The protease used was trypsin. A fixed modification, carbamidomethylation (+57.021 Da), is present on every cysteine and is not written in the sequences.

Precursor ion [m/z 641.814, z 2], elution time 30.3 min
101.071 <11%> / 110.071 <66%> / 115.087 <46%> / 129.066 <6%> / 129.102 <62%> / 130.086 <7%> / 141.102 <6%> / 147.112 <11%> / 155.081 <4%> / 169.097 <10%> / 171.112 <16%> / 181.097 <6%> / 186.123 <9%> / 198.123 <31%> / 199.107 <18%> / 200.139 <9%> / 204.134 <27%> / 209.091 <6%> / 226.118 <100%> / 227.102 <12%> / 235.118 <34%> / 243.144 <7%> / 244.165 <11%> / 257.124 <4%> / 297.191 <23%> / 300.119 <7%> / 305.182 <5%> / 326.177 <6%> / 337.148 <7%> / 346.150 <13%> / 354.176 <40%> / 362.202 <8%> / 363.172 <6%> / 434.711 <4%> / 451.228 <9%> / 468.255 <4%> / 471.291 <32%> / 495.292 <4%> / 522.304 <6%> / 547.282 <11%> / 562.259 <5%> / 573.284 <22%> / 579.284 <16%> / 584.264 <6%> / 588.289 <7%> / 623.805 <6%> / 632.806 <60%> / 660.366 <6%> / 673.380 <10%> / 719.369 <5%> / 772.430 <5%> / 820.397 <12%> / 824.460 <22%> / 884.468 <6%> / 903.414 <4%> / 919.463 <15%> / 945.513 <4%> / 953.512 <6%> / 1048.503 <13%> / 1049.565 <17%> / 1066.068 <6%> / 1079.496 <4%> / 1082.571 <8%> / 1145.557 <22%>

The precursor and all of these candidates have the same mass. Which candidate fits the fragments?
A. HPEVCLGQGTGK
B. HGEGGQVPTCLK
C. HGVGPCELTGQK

A fits best. Ion matches (b and y): 13 for A, 3 for B and 3 for C.

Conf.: confident
Ions assigned: imm(H) (110.071); y1-H2O (129.102); p-H2O++ (632.806); b2 (235.118); y2 (204.134); y11++ (573.284); y11 (1145.557); y9 (919.463); y10 (1048.503); b3-H2O (346.150); y8 (820.397); imm(Q) (101.071); y1 (147.112); y6 (547.282); y9-H2O++ (451.228); y2-H2O (186.123); y4 (362.202); y1-NH3 (130.086); y7 (660.366); y3 (305.182); b10 (1079.496); b8-H2O (903.414)